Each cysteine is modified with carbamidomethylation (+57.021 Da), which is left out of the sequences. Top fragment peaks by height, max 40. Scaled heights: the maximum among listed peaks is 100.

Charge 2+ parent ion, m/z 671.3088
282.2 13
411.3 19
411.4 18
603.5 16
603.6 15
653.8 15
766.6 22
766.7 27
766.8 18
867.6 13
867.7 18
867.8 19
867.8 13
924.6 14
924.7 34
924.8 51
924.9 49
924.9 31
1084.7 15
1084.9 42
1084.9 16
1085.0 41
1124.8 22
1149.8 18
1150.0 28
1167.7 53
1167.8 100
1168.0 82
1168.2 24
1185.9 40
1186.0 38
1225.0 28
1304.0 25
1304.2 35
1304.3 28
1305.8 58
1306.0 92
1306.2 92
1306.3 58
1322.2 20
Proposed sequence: VGTCGTYNNDIK, fairly confident
Modifications: only the fixed ones
Precursor mass error: -0.0 ppm
Intensity explained: 14%
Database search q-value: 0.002
Order not shown by the fragments: V1-G2, N8-K12
Identified fragments: y8 924.8, y9 1084.9, y10 1185.9, y6 766.7, y7 867.8, y5 603.5

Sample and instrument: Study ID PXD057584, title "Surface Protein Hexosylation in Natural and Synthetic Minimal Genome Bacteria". Organisms in this study: Mycoplasmoides genitalium G37 and Mycoplasma mycoides subsp. capri str. GM12. Stationary-phase cells grown in SP4 with maltose, PBS-washed, osmotically lysed, membranes pelleted at 36,000 x g; Rapigest, reduction/alkylation, trypsin/Lys-C digest, C18 cleanup; nanoLC C18 on Orbitrap Velos Pro, top-18 CID DDA. Experimental condition: strain: JCVI-Syn3A; material: membrane-enriched cell fraction; genotype: synthetic minimal genome; medium: SP4 medium with 3 mg/mL maltose; time: stationary phase; extract: trypsin/Lys-C digest, C18 cleanup. Proteins were subjected to digestion with trypsin. What were the spectra measured on? LTQ Orbitrap Velos Pro. Fragment m/z values are accurate only to about 0.5.